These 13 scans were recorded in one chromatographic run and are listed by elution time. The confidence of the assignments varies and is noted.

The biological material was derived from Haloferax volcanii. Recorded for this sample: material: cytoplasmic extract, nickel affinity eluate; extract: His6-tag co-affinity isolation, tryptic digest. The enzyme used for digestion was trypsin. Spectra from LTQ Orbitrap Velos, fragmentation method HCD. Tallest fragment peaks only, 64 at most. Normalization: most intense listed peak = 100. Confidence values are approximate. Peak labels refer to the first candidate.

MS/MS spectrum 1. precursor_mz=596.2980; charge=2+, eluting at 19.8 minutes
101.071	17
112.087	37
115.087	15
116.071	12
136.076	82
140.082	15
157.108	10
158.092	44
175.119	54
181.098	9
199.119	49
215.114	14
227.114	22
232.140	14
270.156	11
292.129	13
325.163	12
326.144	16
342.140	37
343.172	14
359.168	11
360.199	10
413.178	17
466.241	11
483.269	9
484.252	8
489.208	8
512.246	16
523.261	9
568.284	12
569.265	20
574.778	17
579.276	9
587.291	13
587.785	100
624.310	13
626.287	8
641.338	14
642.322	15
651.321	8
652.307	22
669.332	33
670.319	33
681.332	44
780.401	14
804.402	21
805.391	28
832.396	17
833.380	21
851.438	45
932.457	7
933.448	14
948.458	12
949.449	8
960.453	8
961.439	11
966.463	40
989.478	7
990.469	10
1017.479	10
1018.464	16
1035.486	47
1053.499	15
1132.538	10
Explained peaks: no ion series assigned
Peptide call: unidentified
Precursor neutral mass: 1190.581 Da

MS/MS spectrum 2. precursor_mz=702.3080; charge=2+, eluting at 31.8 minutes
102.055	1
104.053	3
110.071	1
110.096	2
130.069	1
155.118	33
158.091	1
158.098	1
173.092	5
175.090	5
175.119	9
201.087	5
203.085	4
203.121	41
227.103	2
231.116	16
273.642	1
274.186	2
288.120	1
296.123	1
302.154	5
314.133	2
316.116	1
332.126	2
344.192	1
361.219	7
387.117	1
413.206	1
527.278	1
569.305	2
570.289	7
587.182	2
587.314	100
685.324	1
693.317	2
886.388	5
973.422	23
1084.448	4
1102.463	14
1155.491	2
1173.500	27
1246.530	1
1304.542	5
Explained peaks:
- 587.314: y5
- 203.121: a2
- 1173.500: y11
- 973.422: y9
- 231.116: b2
- 1102.463: y10
- 175.119: y1
- 361.219: y3
- 570.289: y5-NH3
- 302.154: b3
- 173.092: internal AE-CO
- 886.388: y8
- 201.087: internal AE
- 175.090: internal MA-CO
- 1304.542: y12
- 1084.448: y10-H2O
- 203.085: internal MA
- 104.053: M immonium
- 227.103: internal PE
- 1155.491: y11-H2O
- 274.186: y2
- 314.133: internal PES
- 569.305: y5-H2O
- 332.126: internal MAE
- 158.091: y1-NH3
- 387.117: internal SD(-h2o)SD
- 296.123: internal PES-H2O
- 102.055: E immonium
- 413.206: internal PESV
- 344.192: y3-NH3
- 288.120: internal AES
Peptide call: VMAESD(-h2o)SDPESVR
How sure: tentative, 45%
Next best: VMAESDSD(-h2o)PESVR - doubtful, 30%; VMAESDS(-h2o)DPESVR - doubtful, 10%
These differ only in where the modification sits.
Precursor neutral mass: 1402.601 Da

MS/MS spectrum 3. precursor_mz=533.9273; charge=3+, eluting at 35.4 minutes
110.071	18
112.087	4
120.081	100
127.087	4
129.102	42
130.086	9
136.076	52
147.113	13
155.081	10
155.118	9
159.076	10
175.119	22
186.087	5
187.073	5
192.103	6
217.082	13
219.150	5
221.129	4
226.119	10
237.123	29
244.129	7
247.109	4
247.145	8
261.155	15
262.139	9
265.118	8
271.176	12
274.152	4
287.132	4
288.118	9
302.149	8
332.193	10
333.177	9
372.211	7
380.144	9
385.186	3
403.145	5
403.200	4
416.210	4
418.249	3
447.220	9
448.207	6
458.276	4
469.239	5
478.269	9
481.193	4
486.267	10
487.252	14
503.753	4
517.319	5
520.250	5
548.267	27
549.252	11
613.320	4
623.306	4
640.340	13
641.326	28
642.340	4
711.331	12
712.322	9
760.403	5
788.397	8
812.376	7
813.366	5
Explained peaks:
- 120.081: F immonium
- 136.076: Y immonium
- 129.102: y1-H2O
- 237.123: internal TY-CO
- 641.326: b7
- 548.267: y5
- 261.155: y2
- 487.252: b5
- 147.113: y1
- 217.082: internal TD
- 711.331: y6
- 332.193: y3
- 159.076: internal TG
- 226.119: internal APG
- 155.081: internal PG
- 288.118: internal TGQ(deam)
- 130.086: y1-NH3
- 447.220: y4
- 380.144: internal YTD
- 265.118: internal TY
- 302.149: internal PGF
- 788.397: b8
- 812.376: y7
- 244.129: b5^2
- 187.073: internal GQ(deam)
- 760.403: a8
- 469.239: b5-H2O
- 186.087: internal AN
- 416.210: b4
- 403.200: internal PGFT
- 127.087: internal PG-CO
- 481.193: internal TYTD
- 247.109: internal TY-H2O
Peptide call: KTGQ(deam)APGFTYTDANK
How sure: fairly confident, 95%
Formula: C70H106N18O25
Precursor error: +1.5 ppm
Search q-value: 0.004
Species: Equus caballus
Precursor neutral mass: 1598.760 Da

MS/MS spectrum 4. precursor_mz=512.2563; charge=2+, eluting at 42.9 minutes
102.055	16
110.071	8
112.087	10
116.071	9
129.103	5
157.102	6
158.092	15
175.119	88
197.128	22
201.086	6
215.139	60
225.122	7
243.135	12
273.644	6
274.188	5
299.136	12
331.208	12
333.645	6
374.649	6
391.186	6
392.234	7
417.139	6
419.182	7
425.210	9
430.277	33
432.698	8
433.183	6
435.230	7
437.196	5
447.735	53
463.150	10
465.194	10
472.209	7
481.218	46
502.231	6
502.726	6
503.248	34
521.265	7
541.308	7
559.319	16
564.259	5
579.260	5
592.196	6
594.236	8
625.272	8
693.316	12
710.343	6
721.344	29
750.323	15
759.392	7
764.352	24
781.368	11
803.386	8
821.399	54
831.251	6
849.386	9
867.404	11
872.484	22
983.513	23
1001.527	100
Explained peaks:
- 175.119: y1
- 215.139: a2
- 821.399: a8
- 447.735: y8^2
- 503.248: prec-H2O^2
- 430.277: y4
- 764.352: y7-NH3
- 102.055: a1
- 559.319: y5
- 750.323: b7
- 158.092: y1-NH3
- 331.208: y3
- 693.316: b6
- 243.135: b2
- 781.368: y7
- 112.087: R-NH3 immonium
- 465.194: b4
- 849.386: b8
- 594.236: b5
- 225.122: b2-H2O
- 541.308: y5-H2O
- 710.343: y6
- 437.196: a4
- 274.188: y2
Peptide call: ELAEEVGVR + a sodium ion in place of a proton (+21.982 Da) (site open)
How sure: fairly confident, 90%
Precursor neutral mass: 1022.498 Da

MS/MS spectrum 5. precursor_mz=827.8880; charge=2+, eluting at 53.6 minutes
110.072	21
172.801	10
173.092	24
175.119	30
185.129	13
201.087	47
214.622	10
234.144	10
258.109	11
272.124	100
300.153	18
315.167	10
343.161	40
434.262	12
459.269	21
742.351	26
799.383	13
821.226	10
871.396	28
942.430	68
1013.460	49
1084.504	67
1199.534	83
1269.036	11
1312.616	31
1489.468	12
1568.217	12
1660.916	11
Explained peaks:
- 272.124: b3
- 1199.534: y13
- 942.430: y10
- 1084.504: y12
- 1013.460: y11
- 201.087: b2
- 343.161: b4
- 1312.616: y14
- 175.119: y1
- 871.396: y9
- 742.351: y8
- 173.092: a2
- 459.269: y5
- 185.129: internal AI
- 258.109: internal DAA
- 315.167: a4
Peptide call: AEAAIDAAAEAD(-h2o)DAAAAR
How sure: tentative, 45%
Next best: AEAAIDAAAEADD(-h2o)AAAAR - tentative, 45%
These differ only in where the modification sits.
Precursor neutral mass: 1653.761 Da

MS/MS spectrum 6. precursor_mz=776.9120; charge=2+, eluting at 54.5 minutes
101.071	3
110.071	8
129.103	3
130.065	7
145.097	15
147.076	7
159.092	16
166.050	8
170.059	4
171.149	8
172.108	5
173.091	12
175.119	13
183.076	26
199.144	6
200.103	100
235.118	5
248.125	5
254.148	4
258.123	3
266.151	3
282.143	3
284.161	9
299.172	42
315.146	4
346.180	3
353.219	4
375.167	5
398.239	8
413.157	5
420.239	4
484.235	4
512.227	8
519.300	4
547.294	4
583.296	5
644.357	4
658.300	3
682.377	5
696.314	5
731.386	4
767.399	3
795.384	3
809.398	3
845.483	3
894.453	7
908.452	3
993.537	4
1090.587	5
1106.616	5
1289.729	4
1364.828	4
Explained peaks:
- 200.103: b2
- 299.172: b3
- 183.076: b2-NH3
- 145.097: internal TA-CO
- 173.091: internal TA
- 284.161: internal PSV
- 398.239: b4
- 512.227: internal VM(ox)QH
- 110.071: H immonium
- 171.149: internal VV-CO
- 147.076: y2
- 199.144: internal VV
- 235.118: internal HP
- 248.125: y3
- 413.157: internal M(ox)QH
- 375.167: internal VM(ox)Q
- 172.108: a2
- 644.357: y7
- 282.143: b3-NH3
- 266.151: internal PSV-H2O
- 101.071: Q immonium
- 346.180: internal VVM(ox)
Peptide call: AQVVVM(ox)QHPSVITAG
How sure: leaning, 65%
Precursor neutral mass: 1551.809 Da

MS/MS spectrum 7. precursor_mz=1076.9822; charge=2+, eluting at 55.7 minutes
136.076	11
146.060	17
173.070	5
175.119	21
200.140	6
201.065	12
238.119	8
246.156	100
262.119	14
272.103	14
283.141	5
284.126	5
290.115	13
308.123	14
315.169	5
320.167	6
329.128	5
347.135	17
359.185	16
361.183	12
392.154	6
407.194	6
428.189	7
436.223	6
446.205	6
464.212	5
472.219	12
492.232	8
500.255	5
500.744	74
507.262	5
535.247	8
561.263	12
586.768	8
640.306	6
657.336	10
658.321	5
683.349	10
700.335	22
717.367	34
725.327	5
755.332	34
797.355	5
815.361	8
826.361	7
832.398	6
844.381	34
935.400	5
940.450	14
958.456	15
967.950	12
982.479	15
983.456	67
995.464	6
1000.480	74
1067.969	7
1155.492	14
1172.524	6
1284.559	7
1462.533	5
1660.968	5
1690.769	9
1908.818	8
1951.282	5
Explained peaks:
- 246.156: y2
- 1000.480: y9
- 983.456: y9-NH3
- 717.367: y6
- 700.335: y6-NH3
- 175.119: y1
- 347.135: b3
- 982.479: y9-H2O
- 1155.492: y11-NH3
- 262.119: a2
- 272.103: b2-H2O
- 308.123: internal SGY
- 290.115: b2
- 472.219: internal DAER
- 967.950: y19^2
- 361.183: y3
- 136.076: Y immonium
- 815.361: y7-NH3
- 586.768: y11^2
- 428.189: b4-H2O
- 1067.969: prec-H2O^2
- 1284.559: y12-NH3
- 1172.524: y11
- 407.194: internal VSGY
- 640.306: internal PADAER
- 832.398: y7
- 446.205: b4
- 315.169: internal AGVS
- 500.255: y4-NH3
- 284.126: internal DPA
- 329.128: b3-H2O
Peptide call: W(diox)AGVSGYVEGDPADAERDAR
How sure: fairly confident, 90%
Formula: C90H133N27O35
Precursor error: +1.9 ppm
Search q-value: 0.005
Precursor neutral mass: 2151.950 Da

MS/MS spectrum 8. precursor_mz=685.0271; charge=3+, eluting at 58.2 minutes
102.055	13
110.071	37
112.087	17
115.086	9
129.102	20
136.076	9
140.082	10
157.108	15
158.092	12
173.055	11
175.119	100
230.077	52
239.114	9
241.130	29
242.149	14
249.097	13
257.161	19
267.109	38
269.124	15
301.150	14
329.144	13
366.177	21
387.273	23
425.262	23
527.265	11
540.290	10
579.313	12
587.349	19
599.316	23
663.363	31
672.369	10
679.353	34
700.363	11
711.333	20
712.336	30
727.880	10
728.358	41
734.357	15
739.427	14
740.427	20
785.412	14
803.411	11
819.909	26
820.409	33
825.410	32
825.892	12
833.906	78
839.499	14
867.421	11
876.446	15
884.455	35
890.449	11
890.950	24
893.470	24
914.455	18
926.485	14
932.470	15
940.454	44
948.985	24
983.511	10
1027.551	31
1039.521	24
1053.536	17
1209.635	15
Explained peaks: no ion series assigned
Peptide call: unknown
Precursor neutral mass: 2052.059 Da

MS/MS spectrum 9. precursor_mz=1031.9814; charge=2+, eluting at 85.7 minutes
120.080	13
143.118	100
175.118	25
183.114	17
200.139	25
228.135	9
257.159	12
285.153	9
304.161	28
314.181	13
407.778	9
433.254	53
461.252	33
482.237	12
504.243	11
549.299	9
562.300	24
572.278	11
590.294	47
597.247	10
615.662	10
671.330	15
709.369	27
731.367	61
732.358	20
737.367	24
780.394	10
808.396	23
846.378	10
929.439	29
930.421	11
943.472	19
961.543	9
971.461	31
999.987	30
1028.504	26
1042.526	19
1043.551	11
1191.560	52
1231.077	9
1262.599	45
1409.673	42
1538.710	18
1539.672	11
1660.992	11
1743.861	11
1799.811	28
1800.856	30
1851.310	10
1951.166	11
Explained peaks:
- 731.367: y6
- 433.254: a5
- 1191.560: y10-CH4SO
- 590.294: b6
- 1262.599: y11-CH4SO
- 1409.673: y12-CH4SO
- 461.252: b5
- 971.461: b9
- 999.987: prec-CH4SO^2
- 1799.811: y16-CH4SO
- 304.161: y2
- 709.369: a7
- 1028.504: y9-CH4SO
- 175.118: y1
- 200.139: b2
- 562.300: a6
- 737.367: b7
- 808.396: b8
- 943.472: a9
- 1538.710: y13-CH4SO
- 183.114: b2-NH3
- 120.080: F immonium
- 314.181: b4
- 257.159: b3
- 572.278: b6-H2O
- 504.243: y4
Peptide call: GK(me)GGFEFAYVM(ox)DNLAEER
How sure: fairly confident, 90%
Formula: C91H135N23O30S
Precursor error: +0.8 ppm
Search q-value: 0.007
Precursor neutral mass: 2061.948 Da

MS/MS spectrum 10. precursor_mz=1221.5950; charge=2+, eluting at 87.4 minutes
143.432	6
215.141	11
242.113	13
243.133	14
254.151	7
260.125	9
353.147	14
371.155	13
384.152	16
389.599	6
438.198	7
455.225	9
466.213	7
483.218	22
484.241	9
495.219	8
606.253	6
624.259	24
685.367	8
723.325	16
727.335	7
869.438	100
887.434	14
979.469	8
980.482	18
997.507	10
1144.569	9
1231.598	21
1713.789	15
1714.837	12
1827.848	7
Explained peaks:
- 869.438: y9
- 483.218: internal PGDNV
- 1231.598: y12
- 980.482: b10-H2O
- 384.152: internal NPGD
- 1713.789: y17
- 243.133: b2
- 242.113: internal TGT-H2O
- 215.141: a2
- 997.507: y10
- 484.241: b5-H2O
- 260.125: internal TGT
- 1144.569: y11
- 979.469: y10-H2O
- 495.219: internal PSD(-h2o)VGG
- 438.198: internal PSD(-h2o)VG
- 1827.848: y18
Peptide call: IETGTLNPGDNVSFQPSD(-h2o)VGGEVK
How sure: doubtful, 25%
Next best: IETGTLNPGDNVSFQPSDVGGE(-h2o)VK - doubtful, 10%; IETGTLNPGDNVSFQPS(-h2o)DVGGEVK - doubtful, 5%
These differ only in where the modification sits.
Precursor neutral mass: 2441.175 Da

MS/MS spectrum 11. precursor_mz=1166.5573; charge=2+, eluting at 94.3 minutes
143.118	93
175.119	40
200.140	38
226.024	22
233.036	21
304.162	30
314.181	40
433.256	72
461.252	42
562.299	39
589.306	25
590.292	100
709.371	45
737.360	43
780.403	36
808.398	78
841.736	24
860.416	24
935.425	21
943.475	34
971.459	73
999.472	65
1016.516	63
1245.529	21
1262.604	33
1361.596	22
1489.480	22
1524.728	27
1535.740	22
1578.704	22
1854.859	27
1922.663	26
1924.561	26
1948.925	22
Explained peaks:
- 590.292: b6
- 808.398: b8
- 971.459: b9
- 433.256: a5
- 999.472: y8-NH3
- 1016.516: y8
- 709.371: a7
- 737.360: b7
- 461.252: b5
- 175.119: y1
- 314.181: b4
- 562.299: a6
- 200.140: b2
- 780.403: a8
- 943.475: a9
- 1262.604: y10
- 304.162: y2
- 1854.859: b17-H2O
- 1524.728: y12
- 589.306: y4
- 1578.704: y13-NH3
Peptide call: GK(me)GGFEFAYVMDNLAEERER
How sure: leaning, 75%
Next best: GKGGFE(me)FAYVMDNLAEERER - doubtful, 10%
These differ only in where the modification sits.
Precursor neutral mass: 2331.100 Da

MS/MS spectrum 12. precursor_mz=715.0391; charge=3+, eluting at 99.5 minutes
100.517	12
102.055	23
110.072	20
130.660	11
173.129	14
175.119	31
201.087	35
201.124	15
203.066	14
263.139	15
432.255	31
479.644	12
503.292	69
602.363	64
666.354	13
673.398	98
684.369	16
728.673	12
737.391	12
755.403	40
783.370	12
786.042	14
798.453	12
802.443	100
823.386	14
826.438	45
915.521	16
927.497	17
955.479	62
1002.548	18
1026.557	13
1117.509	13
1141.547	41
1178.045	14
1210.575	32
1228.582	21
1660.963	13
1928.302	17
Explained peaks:
- 802.443: y8
- 673.398: y7
- 503.292: y5
- 602.363: y6
- 955.479: b9
- 826.438: b8
- 1141.547: b11
- 755.403: b7
- 201.087: internal AE
- 1210.575: b12-H2O
- 432.255: y4
- 175.119: y1
- 102.055: a1
- 1228.582: b12
- 1002.548: y10
- 684.369: b6
- 915.521: y9
- 201.124: a2
- 203.066: internal DS
- 666.354: b6-H2O
- 737.391: b7-H2O
Peptide call: EVLRDAAAEADSLEAVASVAR
How sure: confident, 99%
Formula: C89H151N27O34
Precursor error: +1.8 ppm
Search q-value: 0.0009
Precursor neutral mass: 2142.095 Da

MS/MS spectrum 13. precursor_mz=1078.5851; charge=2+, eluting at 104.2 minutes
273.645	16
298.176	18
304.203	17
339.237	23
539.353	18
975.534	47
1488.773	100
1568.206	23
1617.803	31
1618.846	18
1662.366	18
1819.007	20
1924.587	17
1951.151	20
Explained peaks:
- 1488.773: y14
- 975.534: y9
- 1617.803: y15
- 339.237: b3
- 298.176: internal PLS
- 539.353: b5
Peptide call: KPLSIEPSSEIPELGSFAVR
How sure: tentative, 60%
Precursor neutral mass: 2155.156 Da